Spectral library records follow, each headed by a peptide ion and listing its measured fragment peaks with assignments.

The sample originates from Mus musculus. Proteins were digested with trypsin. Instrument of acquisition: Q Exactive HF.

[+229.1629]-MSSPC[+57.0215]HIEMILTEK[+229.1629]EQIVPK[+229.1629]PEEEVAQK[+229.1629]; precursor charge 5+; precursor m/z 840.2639
120.081 5
136.076 5
176.160 4
188.160 7
223.155 8 int HI-CO
230.170 90 cleaved tag
243.134 5 int IE
248.181 20
251.150 3 int HI
258.109 5 int EQ
325.180 6
361.210 7 b1
362.182 3
374.174 7 int IEM
376.276 34 y1
386.260 20
419.708 19
448.243 13 b2
451.215 34
455.318 9 int PK[+229.1629]
465.212 58 b6^2
487.307 5 y2-NH3
504.335 11 y2
507.279 3 a3
507.757 7
517.265 10 b3-H2O
521.754 17 b7^2
535.275 48 b3
554.386 3 int VPK[+229.1629]
558.308 5
572.277 5
575.372 23 y3
586.276 46 b8^2
637.798 3
651.797 20 b9^2
674.439 10 y4
701.350 20
764.363 31 a5
769.406 9
792.358 100 b5
803.483 7 y5
805.401 5
806.469 5
806.969 34 y10^2
812.446 6
845.455 5
856.503 6 y11^2
857.005 10 y11^2 13C
890.515 6 y17^3
928.542 9
929.420 8 b6
932.524 6 y6
958.542 9
965.905 6 y19^3
1038.568 5
1052.934 9
1071.623 6
1074.607 3
1158.620 35 y8
1444.790 3
1445.794 6
1455.803 7
1612.934 15 y10
1657.942 3
Chance of being right: 99%

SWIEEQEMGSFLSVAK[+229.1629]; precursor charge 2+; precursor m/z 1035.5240
120.081 19 imm F
132.081 9
136.076 16
138.055 15
141.102 4
159.092 17 imm W
168.066 5
169.097 5
175.119 9
187.087 27
188.160 10
201.124 9 int LS
212.103 4
212.522 18
213.087 6
215.139 9 int IE-CO
226.118 5
229.167 4
230.170 95 cleaved tag
240.098 20 int EQ-H2O
241.082 19 int EE-H2O
243.134 17 int IE
246.124 45 a2
248.181 9
256.108 6 b2-H2O
258.109 24 int EQ
259.092 9 int EE
270.145 4
272.175 6
274.119 100 b2
292.129 5 int GSF
301.207 5
304.030 7
315.259 6
329.239 6
343.254 5
352.113 7
369.140 20 int EEQ-H2O
372.177 9 int IEE
376.276 63 y1
387.151 8 int EEQ
387.203 11 b3
388.099 4
416.234 7
446.310 5
447.313 60 y2
473.328 6
498.183 5
501.183 6
516.193 6 int EEQE
516.245 6 b4
546.382 24 y3
572.219 4
632.410 4
633.414 50 y4
658.378 9
662.371 6
746.498 22 y5
805.445 7
893.567 12 y6
980.597 7 y7
1037.618 21 y8
1168.663 8 y9
1297.703 5 y10
Chance of being right: 99%